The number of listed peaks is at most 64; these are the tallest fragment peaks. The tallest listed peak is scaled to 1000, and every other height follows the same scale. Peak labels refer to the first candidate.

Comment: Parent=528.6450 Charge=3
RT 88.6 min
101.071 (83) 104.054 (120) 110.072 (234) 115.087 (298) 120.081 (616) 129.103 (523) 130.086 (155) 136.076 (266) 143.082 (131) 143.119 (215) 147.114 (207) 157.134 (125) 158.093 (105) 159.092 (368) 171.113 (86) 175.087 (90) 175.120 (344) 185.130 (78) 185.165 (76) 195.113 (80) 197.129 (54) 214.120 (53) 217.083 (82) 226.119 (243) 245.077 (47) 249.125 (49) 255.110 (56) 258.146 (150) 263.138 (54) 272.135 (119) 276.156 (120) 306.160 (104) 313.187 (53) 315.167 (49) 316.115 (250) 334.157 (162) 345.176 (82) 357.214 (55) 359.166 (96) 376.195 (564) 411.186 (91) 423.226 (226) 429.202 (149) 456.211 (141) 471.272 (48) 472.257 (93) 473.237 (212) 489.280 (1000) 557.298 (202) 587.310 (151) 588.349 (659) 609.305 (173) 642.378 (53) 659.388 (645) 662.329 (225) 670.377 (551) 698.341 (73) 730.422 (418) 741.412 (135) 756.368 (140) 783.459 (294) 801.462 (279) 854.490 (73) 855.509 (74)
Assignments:
- int AA-CO, 115.087
- int AA, 143.082
- int AV-CO, 143.119
- int AL-CO, 157.134
- y1-NH3+, 158.093
- int AV, 171.113
- y1+, 175.120
- int AL, 185.130
- int AAA, 214.120
- int DE-CO, 217.083
- int DE, 245.077
- y2-NH3+, 272.135
- int AAAV, 313.187
- int LSN, 315.167
- int DEA, 316.115
- b3+, 357.214
- y3-NH3+, 359.166
- y3+, 376.195
- int DEAL, 429.202
- y4-H2O+, 471.272
- y4-NH3+, 472.257
- y4+, 489.280
- b5+, 557.298
- y5+, 588.349
- y6+, 659.388
- b6+, 670.377
- y7+, 730.422
- b7+, 783.459
- y8+, 801.462
- b8+, 854.490
Putative peptide: IKDEALIAAAVLSNR (very high)
Modified residues: none
Error: +5.6 ppm
Share of listed intensity explained: 56%
Bond coverage: 10 of 14
Source protein: Chaperone protein ClpB (clpB, A0AA87TF51)
Position in protein: 365-379
Measured neutral mass: 1582.913 Da
Order not shown by the fragments: I1-D3, E4-A5, S13-N14
Looks chimeric with: KTDQPQMFWFEK, 3+, precursor 528.92. Ions: y1+ 147.114, y2+ 276.156, b3+ 345.176, y3+ 423.226, b4+ 473.237, y4+ 609.305

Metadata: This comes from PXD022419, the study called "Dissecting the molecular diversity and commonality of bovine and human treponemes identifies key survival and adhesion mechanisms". Experimental condition: organism: Treponema sp. T19; material: cell pellet. Cleavage enzyme: trypsin. Acquisition was done on Q Exactive.